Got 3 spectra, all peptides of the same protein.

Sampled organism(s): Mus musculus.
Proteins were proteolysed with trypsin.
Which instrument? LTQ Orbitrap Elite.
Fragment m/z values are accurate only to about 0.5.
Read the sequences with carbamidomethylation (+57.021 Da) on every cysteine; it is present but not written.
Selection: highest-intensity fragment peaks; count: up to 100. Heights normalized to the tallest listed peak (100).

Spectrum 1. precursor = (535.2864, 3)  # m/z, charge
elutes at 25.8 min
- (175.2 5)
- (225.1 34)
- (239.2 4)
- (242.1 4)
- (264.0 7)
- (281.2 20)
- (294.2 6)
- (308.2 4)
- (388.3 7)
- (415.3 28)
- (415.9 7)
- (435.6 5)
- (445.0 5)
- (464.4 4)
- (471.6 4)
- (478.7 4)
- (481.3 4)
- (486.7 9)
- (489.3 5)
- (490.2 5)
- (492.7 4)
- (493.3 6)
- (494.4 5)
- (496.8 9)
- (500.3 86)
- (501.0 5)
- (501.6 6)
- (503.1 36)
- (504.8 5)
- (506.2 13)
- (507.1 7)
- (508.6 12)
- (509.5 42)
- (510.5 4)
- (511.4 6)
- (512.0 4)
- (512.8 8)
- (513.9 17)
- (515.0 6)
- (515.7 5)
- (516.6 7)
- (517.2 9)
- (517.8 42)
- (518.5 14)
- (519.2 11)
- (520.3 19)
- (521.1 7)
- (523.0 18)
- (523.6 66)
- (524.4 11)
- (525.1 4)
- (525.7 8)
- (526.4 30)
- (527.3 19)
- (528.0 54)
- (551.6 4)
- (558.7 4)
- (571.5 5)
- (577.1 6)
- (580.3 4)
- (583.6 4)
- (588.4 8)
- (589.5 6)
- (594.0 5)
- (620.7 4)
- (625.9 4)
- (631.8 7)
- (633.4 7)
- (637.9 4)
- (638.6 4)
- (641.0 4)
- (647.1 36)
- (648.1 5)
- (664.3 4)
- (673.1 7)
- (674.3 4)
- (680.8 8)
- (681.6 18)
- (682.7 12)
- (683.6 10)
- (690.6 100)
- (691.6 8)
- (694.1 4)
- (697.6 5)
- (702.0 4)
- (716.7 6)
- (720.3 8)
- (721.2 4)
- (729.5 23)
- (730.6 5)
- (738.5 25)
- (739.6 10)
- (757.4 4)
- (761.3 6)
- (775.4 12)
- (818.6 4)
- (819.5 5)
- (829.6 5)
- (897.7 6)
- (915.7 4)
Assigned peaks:
- y4, 489.3
- y5 +V, 588.4
- y7 +LQ, 829.6
- y7(2+), 415.3
- y11(2+), 647.1
- y12(2+) +S, 690.6
- b2 +SH, 225.1
- b7, 775.4
- b9(2+) +LQ, 508.6
- b13(2+), 729.5
- b13(3+), 486.7
- y12-18(2+), 681.6
- b13-18(2+), 720.3
Best hit: SHSGKYDLQVKVDK
Posterior probability: 0.99

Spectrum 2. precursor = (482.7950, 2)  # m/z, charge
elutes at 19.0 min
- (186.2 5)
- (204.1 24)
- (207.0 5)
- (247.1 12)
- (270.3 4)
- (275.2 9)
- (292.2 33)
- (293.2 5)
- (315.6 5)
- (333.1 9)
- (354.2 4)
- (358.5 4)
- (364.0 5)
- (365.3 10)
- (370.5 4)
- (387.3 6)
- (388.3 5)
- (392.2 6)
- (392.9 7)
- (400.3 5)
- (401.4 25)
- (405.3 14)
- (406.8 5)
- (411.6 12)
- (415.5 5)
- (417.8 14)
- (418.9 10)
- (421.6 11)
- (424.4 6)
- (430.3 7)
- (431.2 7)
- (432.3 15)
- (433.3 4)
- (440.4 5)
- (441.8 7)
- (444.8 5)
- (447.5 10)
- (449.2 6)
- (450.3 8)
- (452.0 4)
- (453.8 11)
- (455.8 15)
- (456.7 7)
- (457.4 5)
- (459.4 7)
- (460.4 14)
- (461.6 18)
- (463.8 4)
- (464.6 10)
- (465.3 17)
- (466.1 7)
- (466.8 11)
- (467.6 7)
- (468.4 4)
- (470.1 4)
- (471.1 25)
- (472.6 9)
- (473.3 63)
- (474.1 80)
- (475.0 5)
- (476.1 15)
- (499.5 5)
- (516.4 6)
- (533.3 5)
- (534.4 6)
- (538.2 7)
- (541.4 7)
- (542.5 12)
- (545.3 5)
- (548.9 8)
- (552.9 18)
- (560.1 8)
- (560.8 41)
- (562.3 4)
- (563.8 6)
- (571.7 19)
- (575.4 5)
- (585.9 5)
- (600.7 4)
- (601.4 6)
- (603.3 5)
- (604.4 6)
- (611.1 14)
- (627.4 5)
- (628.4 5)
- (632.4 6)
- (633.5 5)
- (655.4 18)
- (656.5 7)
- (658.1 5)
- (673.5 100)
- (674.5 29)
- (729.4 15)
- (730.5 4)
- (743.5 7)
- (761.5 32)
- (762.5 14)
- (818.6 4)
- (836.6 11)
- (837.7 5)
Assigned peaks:
- y2 +GK, 204.1
- y3 +E, 333.1
- y4 +V, 432.3
- y6 +IK, 673.5
- b2 +YK, 292.2
- b3 +I, 405.3
- b4 +K, 533.3
- b5 +V, 632.4
- b6 +E, 761.5
- b7 +G, 818.6
- y2-18, 186.2
- y6-18, 655.4
- b2-17, 275.2
- b3-18, 387.3
- b4-17, 516.4
- b6-18, 743.5
- precursor-18(2+), 474.1
- y4 iso1, 433.3
- y6 iso1, 674.5
- b6 iso1, 762.5
Best hit: YKIKVEGK
Posterior probability: 0.99

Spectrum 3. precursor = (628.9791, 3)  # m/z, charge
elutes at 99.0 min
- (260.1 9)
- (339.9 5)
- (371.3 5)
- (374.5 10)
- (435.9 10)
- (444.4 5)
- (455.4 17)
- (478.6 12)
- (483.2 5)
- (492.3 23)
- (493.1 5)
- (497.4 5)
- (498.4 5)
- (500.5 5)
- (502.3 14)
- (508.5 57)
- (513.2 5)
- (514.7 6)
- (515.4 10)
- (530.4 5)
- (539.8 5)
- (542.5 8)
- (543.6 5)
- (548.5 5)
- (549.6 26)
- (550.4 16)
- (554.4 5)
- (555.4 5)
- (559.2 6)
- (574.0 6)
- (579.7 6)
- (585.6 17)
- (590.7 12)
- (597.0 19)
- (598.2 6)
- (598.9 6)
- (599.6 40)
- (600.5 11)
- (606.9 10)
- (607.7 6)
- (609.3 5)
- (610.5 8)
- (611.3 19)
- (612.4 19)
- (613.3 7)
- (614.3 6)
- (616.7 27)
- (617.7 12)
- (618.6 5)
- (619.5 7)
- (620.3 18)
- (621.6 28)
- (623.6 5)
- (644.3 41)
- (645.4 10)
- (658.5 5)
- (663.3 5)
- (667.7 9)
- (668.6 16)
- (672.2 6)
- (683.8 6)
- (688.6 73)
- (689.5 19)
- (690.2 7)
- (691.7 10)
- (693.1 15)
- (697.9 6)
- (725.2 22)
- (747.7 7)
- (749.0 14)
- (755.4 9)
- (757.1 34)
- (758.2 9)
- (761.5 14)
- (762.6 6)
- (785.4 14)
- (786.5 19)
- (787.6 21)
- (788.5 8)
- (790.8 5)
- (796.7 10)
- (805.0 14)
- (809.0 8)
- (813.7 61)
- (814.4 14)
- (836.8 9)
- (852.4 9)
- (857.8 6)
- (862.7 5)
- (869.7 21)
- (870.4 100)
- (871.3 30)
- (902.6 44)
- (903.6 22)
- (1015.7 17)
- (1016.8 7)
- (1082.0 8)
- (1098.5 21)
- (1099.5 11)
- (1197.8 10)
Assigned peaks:
- y4, 502.3
- y5 +W, 688.6
- y6 +V, 787.6
- y7 +D, 902.6
- y8 +I, 1015.7
- y8(2+), 508.5
- y10(2+) +PE, 621.6
- b4, 515.4
- b5 +E, 644.3
- b7 +PE, 870.4
- b7(2+), 435.9
- b8(2+) +I, 492.3
- b9 +D, 1098.5
- b10(2+) +V, 599.6
- b12(2+) +WE, 757.1
- b13(2+) +L, 813.7
- b7-18, 852.4
- b5 iso1, 645.4
- y5 iso1, 689.5
- y6 iso1, 788.5
- b7 iso1, 871.3
- y7 iso1, 903.6
- y8 iso1, 1016.8
- b9 iso1, 1099.5
Best hit: QQEEEPEIDVWELLK
Posterior probability: 0.99

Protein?
Myosin-binding protein C, slow-type (Mybpc1, A0A571BEN1).

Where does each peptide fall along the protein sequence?
QQEEEPEIDVWELLK (188-202), YKIKVEGK (376-383), SHSGKYDLQVKVDK (873-886).

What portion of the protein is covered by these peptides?
37 out of 1139 residues (3%).